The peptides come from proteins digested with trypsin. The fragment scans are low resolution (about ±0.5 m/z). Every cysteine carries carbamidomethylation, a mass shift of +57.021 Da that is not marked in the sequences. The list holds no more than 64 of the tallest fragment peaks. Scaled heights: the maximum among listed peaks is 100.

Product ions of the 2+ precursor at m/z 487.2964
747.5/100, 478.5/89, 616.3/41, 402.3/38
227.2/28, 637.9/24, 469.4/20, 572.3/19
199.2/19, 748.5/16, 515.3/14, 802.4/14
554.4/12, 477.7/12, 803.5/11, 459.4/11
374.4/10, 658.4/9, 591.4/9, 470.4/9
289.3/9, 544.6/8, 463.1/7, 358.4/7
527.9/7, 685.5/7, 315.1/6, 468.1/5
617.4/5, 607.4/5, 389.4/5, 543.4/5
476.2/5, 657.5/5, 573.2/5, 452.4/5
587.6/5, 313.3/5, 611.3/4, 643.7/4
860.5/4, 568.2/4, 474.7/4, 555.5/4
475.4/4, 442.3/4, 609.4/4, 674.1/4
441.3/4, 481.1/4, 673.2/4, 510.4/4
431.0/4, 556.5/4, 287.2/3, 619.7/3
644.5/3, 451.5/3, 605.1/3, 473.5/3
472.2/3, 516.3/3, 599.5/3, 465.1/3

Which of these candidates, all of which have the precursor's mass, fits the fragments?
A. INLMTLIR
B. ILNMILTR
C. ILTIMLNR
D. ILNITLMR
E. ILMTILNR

Answer: E, ILMTILNR. b and y ions with a match: 4 for A, 7 for B, 10 for C, 6 for D and 13 for E.

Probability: 0.99
Fragment assignments:
  199.2 a2
  227.2 b2
  289.3 y2
  358.4 b3
  374.4 y6++
  402.3 y3
  441.3 b4-H2O
  459.4 b4
  478.5 p-H2O++
  515.3 y4
  516.3 y4 isotope
  554.4 b5-H2O
  555.5 b5-H2O isotope
  572.3 b5
  573.2 b5 isotope
  599.5 y5-NH3
  616.3 y5
  617.4 y5 isotope
  657.5 a6
  685.5 b6
  747.5 y6
  748.5 y6 isotope
  860.5 y7